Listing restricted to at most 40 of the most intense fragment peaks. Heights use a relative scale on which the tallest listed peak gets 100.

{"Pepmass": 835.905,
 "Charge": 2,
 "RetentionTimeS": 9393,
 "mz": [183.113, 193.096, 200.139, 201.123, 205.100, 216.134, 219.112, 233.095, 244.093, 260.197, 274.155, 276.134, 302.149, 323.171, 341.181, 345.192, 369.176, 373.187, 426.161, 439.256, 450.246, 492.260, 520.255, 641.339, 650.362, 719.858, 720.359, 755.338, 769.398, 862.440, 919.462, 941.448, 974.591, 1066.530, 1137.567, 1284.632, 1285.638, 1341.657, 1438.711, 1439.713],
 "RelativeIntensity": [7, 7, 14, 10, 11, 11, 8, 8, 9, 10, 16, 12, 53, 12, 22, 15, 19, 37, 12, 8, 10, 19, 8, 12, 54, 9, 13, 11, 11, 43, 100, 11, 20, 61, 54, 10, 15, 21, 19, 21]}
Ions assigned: 450.246 (y3 +FQR), 650.362 (y5 +SI), 862.440 (y7 +PD), 919.462 (y8 +G), 1066.530 (y9 +F), 1137.567 (y10 +A), 1284.632 (y11 +F), 1341.657 (y12 +G), 1438.711 (y13 +P), 719.858 (y13++), 233.095 (b2 +MT), 205.100 (a2), 302.149 (a3), 183.113 (internal SI-H2O), 201.123 (internal SI), 219.112 (internal FA), 276.134 (internal FQ), 373.187 (internal PGFA), 520.255 (internal PGFAF), 720.359 (y13++ isotope), 1285.638 (y11 isotope), 1439.713 (y13 isotope)
Possible peptides:
1) MTPGFAFGPDSIFQR (prob. 0.99)
Mods: none | Calculated mass: 1669.7923 Da | Share of listed intensity explained: 71% | Species: Chlorobaculum tepidum | Residues whose order the peaks leave open: M1-T2, P9-D10, S11-I12, F13-R15

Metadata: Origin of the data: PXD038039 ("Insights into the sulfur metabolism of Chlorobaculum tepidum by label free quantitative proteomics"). Sample: Chlorobaculum tepidum TLS. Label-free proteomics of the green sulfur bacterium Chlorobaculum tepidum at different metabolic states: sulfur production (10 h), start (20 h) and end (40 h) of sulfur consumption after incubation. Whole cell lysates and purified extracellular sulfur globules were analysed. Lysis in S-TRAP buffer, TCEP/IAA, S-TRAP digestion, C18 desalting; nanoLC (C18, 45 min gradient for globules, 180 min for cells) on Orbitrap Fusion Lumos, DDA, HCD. Sample details: material: whole cell lysate; time: 20 hours post incubation. Digestion: trypsin. Method used for fragmentation: HCD.